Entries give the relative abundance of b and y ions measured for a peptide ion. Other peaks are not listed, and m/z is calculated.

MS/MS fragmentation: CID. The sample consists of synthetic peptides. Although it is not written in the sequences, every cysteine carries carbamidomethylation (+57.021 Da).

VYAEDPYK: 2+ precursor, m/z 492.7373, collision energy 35
* 263.139/0.28 "b2"
* 334.176/0.05 "b3"
* 407.229/0.08 "y3"
* 443.203/0.02 "y7^2"
* 463.219/0.02 "b4"
* 522.256/0.03 "y4"
* 578.246/0.05 "b5"
* 651.298/0.08 "y5"
* 722.336/1.00 "y6"
* 885.399/0.08 "y7"

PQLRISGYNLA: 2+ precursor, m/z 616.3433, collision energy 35
* 203.139/0.01 "y2"
* 317.182/0.02 "y3"
* 458.256/0.02 "b8^2"
* 480.245/0.02 "y4"
* 495.304/0.04 "b4"
* 515.277/0.28 "b9^2"
* 537.267/0.04 "y5"
* 571.819/1.00 "b10^2"
* 608.388/0.05 "b5"
* 624.299/0.01 "y6"
* 695.420/0.10 "b6"
* 737.383/0.02 "y7"
* 752.441/0.03 "b7"
* 893.484/0.01 "y8"
* 915.505/0.14 "b8"
* 1029.548/0.10 "b9"

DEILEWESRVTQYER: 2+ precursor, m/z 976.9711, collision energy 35
* 358.161/0.04 "b3"
* 467.225/0.03 "y3"
* 519.770/0.09 "y8^2"
* 595.283/0.02 "y4"
* 600.288/0.01 "b5"
* 677.331/0.29 "y10^2"
* 696.331/0.07 "y5"
* 741.852/0.03 "y11^2"
* 786.367/0.02 "b6"
* 795.400/0.08 "y6"
* 798.394/0.03 "y12^2"
* 854.936/0.38 "y13^2"
* 915.409/0.02 "b7"
* 919.458/1.00 "y14^2"
* 1038.533/0.06 "y8"
* 1158.543/0.05 "b9"
* 1257.611/0.03 "b10"
* 1358.659/0.03 "b11"
* 1486.717/0.03 "b12"
* 1649.781/0.02 "b13"
* 1778.823/0.10 "b14"

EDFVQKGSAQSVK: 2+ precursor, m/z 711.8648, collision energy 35
* 245.077/0.03 "b2"
* 246.181/0.02 "y2"
* 333.213/0.06 "y3"
* 374.187/0.09 "b6^2"
* 392.145/0.11 "b3"
* 446.214/0.02 "b8^2"
* 461.272/0.03 "y4"
* 466.762/0.03 "y9^2"
* 491.214/0.05 "b4"
* 516.296/0.09 "y10^2"
* 532.309/0.05 "y5"
* 589.830/1.00 "y11^2"
* 619.272/0.13 "b5"
* 638.812/0.03 "b12^2"
* 647.344/0.23 "y12^2"
* 676.362/0.73 "y7"
* 747.367/0.02 "b6"
* 804.389/0.38 "b7"
* 891.421/0.02 "b8"
* 932.516/0.26 "y9"
* 962.458/0.02 "b9"
* 1031.584/0.07 "y10"
* 1090.516/0.03 "b10"
* 1177.548/0.02 "b11"
* 1178.653/0.02 "y11"
* 1276.617/0.05 "b12"

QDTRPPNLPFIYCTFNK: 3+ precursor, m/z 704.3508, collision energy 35
* 244.093/0.02 "b2"
* 261.156/0.02 "y2"
* 408.224/0.03 "y3"
* 416.687/0.04 "y6^2"
* 461.741/0.12 "b8^2"
* 473.229/0.05 "y7^2"
* 501.242/0.12 "b4"
* 509.272/0.06 "y4"
* 510.267/0.06 "b9^2"
* 583.801/0.06 "b10^2"
* 595.289/1.00 "y9^2"
* 640.343/0.16 "b11^2"
* 651.831/0.10 "y10^2"
* 669.302/0.16 "y5"
* 695.347/0.13 "b6"
* 721.875/0.04 "b12^2"
* 801.890/0.02 "b13^2"
* 805.905/0.19 "y13^2"
* 809.390/0.04 "b7"
* 832.366/0.44 "y6"
* 852.414/0.02 "b14^2"
* 883.956/0.03 "y14^2"
* 922.474/0.24 "b8"
* 925.948/0.07 "b15^2"
* 934.480/0.25 "y15^2"
* 945.450/0.18 "y7"
* 982.970/0.11 "b16^2"
* 991.993/0.08 "y16^2"
* 1092.518/0.12 "y8"
* 1166.595/0.01 "b10"
* 1189.571/0.29 "y9"
* 1302.655/0.01 "y10"

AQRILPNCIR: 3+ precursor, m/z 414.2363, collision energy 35
* 175.119/0.02 "y1"
* 200.103/0.01 "b2"
* 235.148/0.04 "b4^2"
* 288.203/0.05 "y2"
* 291.690/0.26 "b5^2"
* 330.168/1.00 "y5^2"
* 340.216/0.09 "b6^2"
* 356.204/0.03 "b3"
* 386.710/0.05 "y6^2"
* 397.238/0.08 "b7^2"
* 448.234/0.08 "y3"
* 469.288/0.11 "b4"
* 477.253/0.03 "b8^2"
* 521.303/0.09 "y8^2"
* 533.795/0.01 "b9^2"
* 562.277/0.08 "y4"
* 582.372/0.48 "b5"
* 585.332/0.02 "y9^2"
* 659.329/0.49 "y5"

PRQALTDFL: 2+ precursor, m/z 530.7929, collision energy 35
* 254.161/0.04 "b2"
* 279.170/0.27 "y2"
* 334.198/0.02 "b6^2"
* 382.220/0.05 "b3"
* 391.711/0.53 "b7^2"
* 394.197/0.04 "y3"
* 453.257/0.08 "b4"
* 465.246/1.00 "b8^2"
* 495.245/0.12 "y4"
* 566.341/0.33 "b5"
* 608.329/0.03 "y5"
* 667.389/0.21 "b6"
* 782.416/0.55 "b7"
* 807.425/0.02 "y7"
* 929.484/0.13 "b8"

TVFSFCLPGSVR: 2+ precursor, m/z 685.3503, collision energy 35
* 201.123/0.02 "b2"
* 274.187/0.02 "y2"
* 348.192/0.04 "b3"
* 361.219/0.02 "y3"
* 418.241/0.05 "y4"
* 435.224/0.04 "b4"
* 468.242/0.07 "y8^2"
* 515.294/0.87 "y5"
* 582.292/0.05 "b5"
* 585.292/1.00 "y10^2"
* 628.378/0.23 "y6"
* 742.323/0.06 "b6"
* 788.408/0.47 "y7"
* 855.407/0.18 "b7"
* 935.477/0.19 "y8"
* 952.460/0.01 "b8"
* 1009.481/0.02 "b9"
* 1022.509/0.21 "y9"
* 1096.513/0.02 "b10"
* 1169.577/0.19 "y10"
* 1195.582/0.02 "b11"

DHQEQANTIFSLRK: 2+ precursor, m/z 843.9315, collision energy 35
* 253.093/0.05 "b2"
* 303.214/0.02 "y2"
* 381.152/0.05 "b3"
* 416.298/0.02 "y3"
* 503.330/0.07 "y4"
* 510.194/0.05 "b4"
* 636.286/0.01 "b11^2"
* 638.253/0.05 "b5"
* 650.398/0.12 "y5"
* 709.290/0.23 "b6"
* 717.889/0.13 "y12^2"
* 763.482/0.06 "y6"
* 770.879/0.20 "b13^2"
* 786.418/1.00 "y13^2"
* 823.333/0.04 "b7"
* 864.530/0.05 "y7"
* 924.381/0.03 "b8"
* 978.573/0.10 "y8"
* 1037.465/0.05 "b9"
* 1049.610/0.14 "y9"
* 1177.669/0.12 "y10"
* 1184.533/0.05 "b10"
* 1271.565/0.01 "b11"
* 1306.711/0.15 "y11"
* 1384.649/0.02 "b12"
* 1434.770/0.07 "y12"

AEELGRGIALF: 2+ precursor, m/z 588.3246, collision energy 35
* 166.086/0.02 "y1"
* 201.087/0.05 "b2"
* 279.170/0.17 "y2"
* 330.130/0.05 "b3"
* 350.207/0.13 "y3"
* 443.214/0.06 "b4"
* 449.243/0.21 "b9^2"
* 488.285/0.09 "y9^2"
* 505.785/1.00 "b10^2"
* 520.313/0.02 "y5"
* 656.336/0.06 "b6"
* 676.414/0.02 "y6"
* 713.358/0.01 "b7"
* 733.436/0.17 "y7"
* 826.442/0.46 "b8"
* 846.520/0.08 "y8"
* 897.479/0.54 "b9"
* 975.562/0.06 "y9"
* 1010.563/0.28 "b10"

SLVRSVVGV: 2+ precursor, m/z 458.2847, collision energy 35
* 175.108/0.38 "y2"
* 201.123/0.16 "b2"
* 274.176/0.23 "y3"
* 300.192/0.06 "b3"
* 358.227/0.03 "y7^2"
* 371.235/0.05 "b7^2"
* 373.245/0.01 "y4"
* 399.745/0.14 "b8^2"
* 414.769/0.02 "y8^2"
* 543.325/0.01 "b5"
* 616.378/0.15 "y6"
* 642.393/0.40 "b6"
* 715.446/0.45 "y7"
* 741.462/1.00 "b7"
* 798.483/0.19 "b8"